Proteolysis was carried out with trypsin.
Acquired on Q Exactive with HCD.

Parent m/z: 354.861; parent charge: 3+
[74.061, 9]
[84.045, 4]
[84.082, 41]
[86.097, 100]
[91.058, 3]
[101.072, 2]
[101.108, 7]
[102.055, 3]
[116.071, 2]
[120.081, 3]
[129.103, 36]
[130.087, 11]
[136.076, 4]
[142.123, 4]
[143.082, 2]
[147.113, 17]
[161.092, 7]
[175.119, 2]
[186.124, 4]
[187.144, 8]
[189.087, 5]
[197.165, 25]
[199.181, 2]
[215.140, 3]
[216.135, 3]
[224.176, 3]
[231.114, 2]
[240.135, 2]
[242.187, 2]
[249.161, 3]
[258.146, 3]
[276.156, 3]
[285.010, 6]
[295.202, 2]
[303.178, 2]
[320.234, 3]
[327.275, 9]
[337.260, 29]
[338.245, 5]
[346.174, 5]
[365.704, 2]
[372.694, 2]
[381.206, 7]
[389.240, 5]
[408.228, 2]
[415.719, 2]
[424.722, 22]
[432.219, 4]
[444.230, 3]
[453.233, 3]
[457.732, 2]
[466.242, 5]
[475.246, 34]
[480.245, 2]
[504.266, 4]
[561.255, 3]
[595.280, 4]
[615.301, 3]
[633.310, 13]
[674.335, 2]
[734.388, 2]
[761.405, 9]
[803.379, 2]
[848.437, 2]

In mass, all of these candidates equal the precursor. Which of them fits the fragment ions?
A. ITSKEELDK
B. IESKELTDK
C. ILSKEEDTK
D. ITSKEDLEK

Option D, ITSKEDLEK.

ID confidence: 0.99
What each peak is: y1 +K (147.113) | y1^2 (74.061) | y2 +E (276.156) | y3 +L (389.240) | y4 +D (504.266) | y5 +E (633.310) | y6 +K (761.405) | y6^2 (381.206) | y7 +S (848.437) | y7^2 (424.722) | y8^2 +T (475.246) | b2 +IT (215.140) | b6 (674.335) | y1-H2O (129.103) | y1-NH3 (130.087) | y2-H2O (258.146) | y5-H2O (615.301) | y6-NH3^2 (372.694) | y7-H2O^2 (415.719) | y8-H2O^2 (466.242) | a2 (187.144) | int. TS-CO (161.092) | int. TS (189.087) | int. SK (216.135) | imm E-H2O (84.045) | imm K-NH3 (84.082) | imm L/I (86.097) | imm K (101.108) | imm E (102.055)